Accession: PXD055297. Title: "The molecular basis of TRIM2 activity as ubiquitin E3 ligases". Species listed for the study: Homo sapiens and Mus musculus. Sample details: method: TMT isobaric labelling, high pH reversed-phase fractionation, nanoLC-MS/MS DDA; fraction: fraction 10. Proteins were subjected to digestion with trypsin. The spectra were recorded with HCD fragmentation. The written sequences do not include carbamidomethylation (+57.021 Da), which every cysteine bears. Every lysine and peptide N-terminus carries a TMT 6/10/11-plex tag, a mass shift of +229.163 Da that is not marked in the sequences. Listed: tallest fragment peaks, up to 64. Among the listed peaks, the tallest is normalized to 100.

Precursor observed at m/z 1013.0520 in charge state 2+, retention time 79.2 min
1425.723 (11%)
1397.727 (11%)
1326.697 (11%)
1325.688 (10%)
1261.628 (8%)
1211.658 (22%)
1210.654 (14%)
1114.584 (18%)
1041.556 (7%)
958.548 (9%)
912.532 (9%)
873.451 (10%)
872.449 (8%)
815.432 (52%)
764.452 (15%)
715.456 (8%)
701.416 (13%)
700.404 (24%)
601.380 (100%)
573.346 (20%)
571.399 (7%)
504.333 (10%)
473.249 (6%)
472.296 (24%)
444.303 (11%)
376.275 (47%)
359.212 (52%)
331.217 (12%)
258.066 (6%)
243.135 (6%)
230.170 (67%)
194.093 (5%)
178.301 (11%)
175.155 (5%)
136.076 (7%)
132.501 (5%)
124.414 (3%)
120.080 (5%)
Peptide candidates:
  ELEVN[+0.9840]GIEFYPQK (0.99)
Chemical formula: C88[13C]8H147N17[15N]2O28
Monoisotopic mass: 2024.0872 Da
Error: +1.1 ppm
Share of listed intensity explained: 78%
Backbone bonds with an ion: 10 of 12
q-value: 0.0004
Precursor neutral mass: 2024.089 Da
Residues whose order the peaks leave open: E3-V4, I7-E8
Assigned peaks: 120.08: imm(F), 136.08: imm(Y), 230.17: cleaved tag, 243.14: internal-LE, 331.22: a1, 359.21: b1, 376.28: y1, 444.30: a2, 472.30: b2, 504.33: y2, 573.35: a3, 601.38: y3, 700.40: b4, 764.45: y4, 815.43: b5, 872.45: b6, 1114.58: b8, 1210.65: y8, 1261.63: b9, 1325.69: y9, 1326.70: y9 M+1